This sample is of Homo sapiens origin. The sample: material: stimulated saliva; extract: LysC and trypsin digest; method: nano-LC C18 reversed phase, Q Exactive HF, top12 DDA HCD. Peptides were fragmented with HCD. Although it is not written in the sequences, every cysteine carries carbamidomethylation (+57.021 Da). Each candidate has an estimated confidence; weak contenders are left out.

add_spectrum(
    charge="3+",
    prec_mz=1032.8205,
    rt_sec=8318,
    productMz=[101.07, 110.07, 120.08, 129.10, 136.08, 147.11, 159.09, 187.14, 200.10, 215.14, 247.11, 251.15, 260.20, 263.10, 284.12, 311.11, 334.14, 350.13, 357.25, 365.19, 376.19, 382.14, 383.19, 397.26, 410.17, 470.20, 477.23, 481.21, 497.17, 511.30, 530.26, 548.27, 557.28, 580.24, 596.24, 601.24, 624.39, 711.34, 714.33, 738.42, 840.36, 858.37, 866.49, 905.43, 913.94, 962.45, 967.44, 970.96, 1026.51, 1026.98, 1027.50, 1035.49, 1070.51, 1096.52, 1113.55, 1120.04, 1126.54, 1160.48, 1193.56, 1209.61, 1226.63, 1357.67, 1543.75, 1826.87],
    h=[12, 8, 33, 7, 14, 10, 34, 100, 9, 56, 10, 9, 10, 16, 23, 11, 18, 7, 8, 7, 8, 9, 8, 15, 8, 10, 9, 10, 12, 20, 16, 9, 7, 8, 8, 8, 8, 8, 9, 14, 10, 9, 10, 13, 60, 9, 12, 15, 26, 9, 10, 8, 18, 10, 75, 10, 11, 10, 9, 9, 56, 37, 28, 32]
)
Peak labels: 101.07 -> immonium Q | 110.07 -> immonium H | 120.08 -> immonium F | 129.10 -> y1-H2O+ | 136.08 -> immonium Y | 147.11 -> y1+ | 159.09 -> immonium W | 187.14 -> a2+ | 200.10 -> internal-AQ | 215.14 -> b2+ | 247.11 -> internal-M(+15.99)V | 251.15 -> internal-HL | 260.20 -> y2+ | 263.10 -> internal-FD | 284.12 -> internal-PGE | 311.11 -> internal-YM(+15.99) | 334.14 -> internal-FDA | 350.13 -> internal-DAY | 365.19 -> internal-LNH | 376.19 -> internal-LFD | 382.14 -> internal-AYM(+15.99) | 397.26 -> y3+ | 410.17 -> internal-YM(+15.99)V | 470.20 -> internal-PGEW | 477.23 -> b4+ | 481.21 -> internal-AYM(+15.99)V | 497.17 -> internal-DAYM(+15.99) | 511.30 -> y4+ | 530.26 -> b5-H2O+ | 548.27 -> b5+ | 557.28 -> y9++ | 601.24 -> internal-PGEWM | 624.39 -> y5+ | 711.34 -> b6+ | 714.33 -> internal-PGEWML | 738.42 -> y6+ | 840.36 -> b7-H2O+ | 858.37 -> b7+ | 866.49 -> y7+ | 905.43 -> y15-NH3++ | 913.94 -> y15++ | 962.45 -> y16-NH3++ | 970.96 -> y16++ | 1026.51 -> y8+ | 1070.51 -> y18++ | 1096.52 -> y9-NH3+ | 1113.55 -> y9+ | 1120.04 -> y19++ | 1193.56 -> y20++ | 1209.61 -> y10-NH3+ | 1226.63 -> y10+ | 1357.67 -> y11+ | 1543.75 -> y12+ | 1826.87 -> y15+
First choice: TLFDAYM(+15.99)VAQNPGEWMLSCQNLNHLK
P(correct): 0.99
Modified residues: oxidation on M7; Calculated monoisotopic mass: 3095.4303 Da; Matched intensity: 92%; Cleavages seen: 20 of 25; Protein: Ceruloplasmin (CP, P00450); Residues: 320-345; Species: Homo sapiens; Stretches of unproven order: T1-L2, F3-D4, A9-Q10, P12-E14